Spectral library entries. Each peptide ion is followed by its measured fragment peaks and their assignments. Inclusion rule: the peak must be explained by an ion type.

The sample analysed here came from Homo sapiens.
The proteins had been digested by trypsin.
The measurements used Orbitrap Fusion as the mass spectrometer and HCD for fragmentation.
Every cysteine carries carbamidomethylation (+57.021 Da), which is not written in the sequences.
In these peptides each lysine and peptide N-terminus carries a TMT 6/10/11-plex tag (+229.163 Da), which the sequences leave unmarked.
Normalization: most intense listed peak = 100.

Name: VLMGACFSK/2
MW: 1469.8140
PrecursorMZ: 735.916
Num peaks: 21
120.080 24 imm. F
133.043 7 imm. C(cam)
230.169 100 tag ion
289.096 2 int. GAC
301.243 20 a1
329.237 32 b1
376.275 32 y1
442.321 21 b2
463.308 9 y2
573.365 9 b3
610.370 6 y3
673.425 3 a5
701.426 8 b5
770.404 11 y4
833.454 5 a6
841.441 5 y5
861.456 8 b6
898.462 15 y6
1008.514 3 b7
1029.504 12 y7
1142.587 15 y8
Conf.: 0.99

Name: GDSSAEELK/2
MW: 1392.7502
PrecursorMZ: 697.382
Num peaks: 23
230.170 65 tag ion
259.197 5 a1
287.191 11 b1
376.274 28 y1
402.218 100 b2
489.252 5 b3
489.359 18 y2
548.286 2 a4
576.286 3 b4
600.388 2 y3-H2O
618.401 9 y3
647.317 4 b5
688.372 7 prec-H2O(2+)
747.445 6 y4
776.361 9 b6
818.479 3 y5
974.527 4 y7-H2O
990.493 3 a8
992.543 47 y7
1018.498 9 b8
1089.562 2 y8-H2O
1090.549 2 y8-NH3
1107.575 5 y8
Conf.: 0.99

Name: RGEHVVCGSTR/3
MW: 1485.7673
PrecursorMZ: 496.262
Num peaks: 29
133.043 13 imm. C(cam)
158.092 15 y1-NH3
175.118 52 y1
218.057 7 int. CG
222.149 6 b2(2+)
230.170 40 tag ion
259.140 9 y2-NH3
260.106 7 int. VC
286.671 41 b3(2+)
346.686 39 b4-NH3(2+)
355.200 94 b4(2+)
386.269 7 b1
404.733 35 b5(2+)
420.216 24 y4
454.268 18 b6(2+)
490.586 14 prec-NH3(3+)
534.281 11 b7(2+)
555.306 40 b3-NH3
562.795 11 b8(2+)
563.219 14 y5-NH3
572.334 19 b3
580.250 83 y5
647.835 5 b10-H2O(2+)
662.291 6 y6-NH3
679.318 100 y6
692.367 22 b4-NH3
709.397 24 b4
778.383 24 y7
915.448 8 y8
Conf.: 0.99

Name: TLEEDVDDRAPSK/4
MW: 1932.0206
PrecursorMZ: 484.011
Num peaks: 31
227.066 7 int. ED-H2O
230.169 36 tag ion
245.074 5 int. ED
280.684 9 y3(2+)
303.222 11 a1
331.216 51 b1
358.266 10 y1-H2O
376.274 17 y1
385.734 7 y5-NH3(2+)
387.161 7 int. DDR
394.253 41 y5(2+)
416.304 16 a2
426.293 4 b2-H2O
444.302 64 b2
451.765 85 y6(2+)
458.196 5 int. DDRA
463.307 15 y2
500.268 4 y7-H2O(2+)
500.773 7 y7-NH3(2+)
509.279 100 y7(2+)
545.348 15 a3
558.811 31 y8(2+)
560.359 40 y3
573.344 68 b3
616.327 28 y9(2+)
631.387 18 y4
671.836 5 y10-H2O(2+)
680.839 6 y10(2+)
702.382 14 b4
799.404 6 b5-H2O
817.415 41 b5
Conf.: 0.99

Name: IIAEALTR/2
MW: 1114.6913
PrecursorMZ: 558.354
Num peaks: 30
157.109 2 y1-H2O
157.133 3 int. IA-CO
158.092 20 y1-NH3
173.092 3 int. AE-CO
175.119 70 y1
185.128 7 int. IA
201.086 6 int. AE
215.140 5 int. LT
230.170 100 tag ion
259.140 23 y2-NH3
272.124 7 int. AEA
276.167 7 y2
314.171 5 int. IAE
315.259 26 a1
343.254 34 b1
372.223 3 y3-NH3
385.209 8 int. IAEA
389.251 3 y3
443.260 2 y4-NH3
456.340 20 b2
460.288 28 y4
527.375 19 b3
549.353 3 prec-H2O(2+)
589.327 4 y5
656.418 53 b4
660.370 17 y6
699.462 7 a5
727.456 61 b5
773.451 40 y7
840.543 12 b6
Conf.: 0.99